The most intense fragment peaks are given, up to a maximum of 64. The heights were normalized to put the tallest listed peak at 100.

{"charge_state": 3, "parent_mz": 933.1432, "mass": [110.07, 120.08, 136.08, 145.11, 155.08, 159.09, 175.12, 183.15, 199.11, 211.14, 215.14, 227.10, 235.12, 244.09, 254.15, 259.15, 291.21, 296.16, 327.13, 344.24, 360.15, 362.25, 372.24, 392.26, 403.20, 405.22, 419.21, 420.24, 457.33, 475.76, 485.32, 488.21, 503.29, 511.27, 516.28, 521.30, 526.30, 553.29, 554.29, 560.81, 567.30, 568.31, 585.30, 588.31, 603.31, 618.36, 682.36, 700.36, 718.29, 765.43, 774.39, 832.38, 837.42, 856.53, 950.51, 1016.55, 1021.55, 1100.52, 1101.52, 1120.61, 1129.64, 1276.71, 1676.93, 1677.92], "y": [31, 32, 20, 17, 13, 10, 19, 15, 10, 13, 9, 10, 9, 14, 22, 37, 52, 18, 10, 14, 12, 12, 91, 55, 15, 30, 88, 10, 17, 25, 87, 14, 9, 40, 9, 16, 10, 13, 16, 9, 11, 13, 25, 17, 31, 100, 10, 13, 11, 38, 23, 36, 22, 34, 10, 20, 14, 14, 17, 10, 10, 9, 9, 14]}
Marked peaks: [(120.08, "immonium F"), (145.11, "intact tag"), (259.15, "b1"), (291.21, "y1"), (344.24, "a2"), (360.15, "internal PFD"), (372.24, "b2"), (392.26, "y2"), (457.33, "a3"), (485.32, "b3"), (488.21, "internal PFDQ"), (503.29, "y3-H2O"), (521.30, "y3"), (618.36, "y4"), (765.43, "y5")]
Rank 1: (itraq4)-NIIPFDQM(ox)TIDDLNEIFPETK(itraq4) (good, 90%)
Chemical formula: C120[13C]6H197N27[15N]2O40S | Precursor mass error: -2.1 ppm | Matched intensity: 40% | Backbone bonds with an ion: 8 of 20 | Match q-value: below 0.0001 | Protein match: ATP synthase peripheral stalk subunit d, mitochondrial (Atp5pd, Q9DCX2) | Residues: 124-144 | Stretches of unproven order: P4-I16

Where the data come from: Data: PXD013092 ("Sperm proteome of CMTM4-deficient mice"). Sample species: Mus musculus. The sample: material: sperm; itraq mix: Cmtm4 knockout and wild type. Cleavage enzyme: trypsin. MS instrument: Q Exactive.